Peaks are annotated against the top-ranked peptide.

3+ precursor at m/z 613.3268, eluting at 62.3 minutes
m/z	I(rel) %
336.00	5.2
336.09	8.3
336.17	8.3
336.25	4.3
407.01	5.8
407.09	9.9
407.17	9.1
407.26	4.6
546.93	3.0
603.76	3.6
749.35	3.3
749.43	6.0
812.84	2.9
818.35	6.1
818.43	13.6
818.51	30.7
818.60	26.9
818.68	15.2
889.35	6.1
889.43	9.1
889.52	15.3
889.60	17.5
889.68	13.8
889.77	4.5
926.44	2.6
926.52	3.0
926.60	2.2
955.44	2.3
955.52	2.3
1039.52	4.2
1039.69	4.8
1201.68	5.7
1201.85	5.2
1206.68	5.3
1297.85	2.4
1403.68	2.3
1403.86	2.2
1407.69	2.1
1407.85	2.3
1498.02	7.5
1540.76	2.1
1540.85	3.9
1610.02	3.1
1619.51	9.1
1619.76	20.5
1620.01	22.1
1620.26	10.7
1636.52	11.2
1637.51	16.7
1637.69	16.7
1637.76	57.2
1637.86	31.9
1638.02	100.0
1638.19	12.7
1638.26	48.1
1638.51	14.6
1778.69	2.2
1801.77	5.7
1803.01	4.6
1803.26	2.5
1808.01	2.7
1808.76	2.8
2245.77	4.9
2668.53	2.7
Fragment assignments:
407.17: a4
546.93: y15³⁺
749.35: y6
818.51: b8
1403.68: y13
1498.02: b14
1540.85: y14
1620.01: y15-H2O
1638.02: y15
Top candidate: SLPHVNIGTIGH(+57.02)VDHGK, outside chance; or (+57.02)-SLPHVNIGTIGHVDHGK, outside chance; or SLPH(+57.02)VNIGTIGHVDHGK, outside chance
Measured neutral mass: 1836.959 Da

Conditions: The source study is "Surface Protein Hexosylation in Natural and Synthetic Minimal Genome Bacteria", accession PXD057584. The study covers Mycoplasmoides genitalium G37 and Mycoplasma mycoides subsp. capri str. GM12. Sample conditions: strain: JCVI-Syn3A; material: membrane-enriched cell fraction; genotype: synthetic minimal genome; medium: SP4 medium with 3 mg/mL maltose; time: stationary phase; extract: trypsin/Lys-C digest, C18 cleanup. Proteins were proteolysed with trypsin. The instrument in this experiment was LTQ Orbitrap Velos Pro. Fragments were measured at unit resolution, so match them within 0.5 m/z.